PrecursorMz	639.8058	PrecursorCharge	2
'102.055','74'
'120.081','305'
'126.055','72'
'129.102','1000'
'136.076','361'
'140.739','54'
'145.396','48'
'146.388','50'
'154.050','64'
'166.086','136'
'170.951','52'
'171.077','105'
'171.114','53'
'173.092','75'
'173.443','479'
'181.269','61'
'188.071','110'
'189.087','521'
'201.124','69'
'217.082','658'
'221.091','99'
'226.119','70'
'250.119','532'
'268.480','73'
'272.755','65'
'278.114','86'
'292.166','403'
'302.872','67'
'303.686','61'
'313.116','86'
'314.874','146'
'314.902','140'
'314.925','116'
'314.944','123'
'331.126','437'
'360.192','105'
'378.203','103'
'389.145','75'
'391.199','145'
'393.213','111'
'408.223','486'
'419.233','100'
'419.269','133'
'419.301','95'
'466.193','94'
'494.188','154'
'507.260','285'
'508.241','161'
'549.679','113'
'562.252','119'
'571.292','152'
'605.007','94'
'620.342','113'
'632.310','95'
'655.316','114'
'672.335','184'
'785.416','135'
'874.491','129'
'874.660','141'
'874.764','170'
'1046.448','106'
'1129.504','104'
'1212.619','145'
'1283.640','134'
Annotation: 166.086 = y_1 +F, 408.223 = y_3 +KN, 571.292 = y_4 +Y, 672.335 = y_5 +T, 785.416 = y_6 +I, 393.213 = y_6++, 217.082 = b_2 +SE, 331.126 = b_3 +N, 494.188 = b_4 +Y, 391.199 = y_3-NH3, 313.116 = b_3-H2O, 189.087 = a_2, 466.193 = a_4, 360.192 = YIT-H2O internal, 378.203 = YIT internal, 507.260 = TYKN internal, 102.055 = Imm-E, 120.081 = Imm-F, 136.076 = Imm-Y
Proposed peptide: SENYITYKNF
Estimated probability: 99%
Modifications: none
Molecular formula: C59H83N13O19
Calculated monoisotopic mass: 1277.5928 Da
Precursor error: +3.3 ppm
Explained intensity: 41%
Bond coverage: 7 of 9
From protein: Splicing factor 3B subunit 3 (SF3B3, Q15393)
Residues: 252-261
Taxon: Homo sapiens
Order not fixed by the main ion series: S1-E2, K8-N9

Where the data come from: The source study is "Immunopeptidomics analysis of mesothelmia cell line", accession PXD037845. Taxon: Homo sapiens. The peptides were analyzed without enzymatic digestion. Which instrument? Orbitrap Fusion.